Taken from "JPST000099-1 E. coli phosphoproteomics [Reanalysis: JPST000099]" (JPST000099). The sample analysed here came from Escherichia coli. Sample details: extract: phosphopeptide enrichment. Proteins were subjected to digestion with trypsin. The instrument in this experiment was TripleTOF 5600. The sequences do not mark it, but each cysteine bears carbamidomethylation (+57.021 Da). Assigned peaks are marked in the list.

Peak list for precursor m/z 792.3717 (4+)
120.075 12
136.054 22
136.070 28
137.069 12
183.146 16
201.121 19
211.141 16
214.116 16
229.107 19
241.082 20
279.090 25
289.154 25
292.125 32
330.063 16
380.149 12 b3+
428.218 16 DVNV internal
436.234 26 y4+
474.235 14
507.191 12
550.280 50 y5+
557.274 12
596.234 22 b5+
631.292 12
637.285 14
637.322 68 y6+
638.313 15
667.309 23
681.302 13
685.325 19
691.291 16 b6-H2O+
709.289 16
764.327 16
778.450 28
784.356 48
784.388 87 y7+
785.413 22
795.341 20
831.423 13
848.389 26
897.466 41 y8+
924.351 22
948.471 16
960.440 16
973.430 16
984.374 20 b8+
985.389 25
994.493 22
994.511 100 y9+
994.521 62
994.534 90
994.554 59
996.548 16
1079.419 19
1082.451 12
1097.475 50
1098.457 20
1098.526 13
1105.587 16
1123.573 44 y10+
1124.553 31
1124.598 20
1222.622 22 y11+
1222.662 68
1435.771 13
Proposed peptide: YDTSELCDIYQEDVNVVEPLFSNFGGR (prob. 0.90)
Formula: C139H204N34O49S; Monoisotopic mass: 3165.4237 Da; Explained intensity: 30%; Cleavages seen: 11 of 26; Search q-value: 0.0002; Protein match: Regulator of ribonuclease activity A (rraA, P0A8R2); Location: 3-29; Protein's organism: Escherichia coli; Residues the ladder does not order: Y1-T3, S4-E5, L6-D8, I9-V16, F24-R27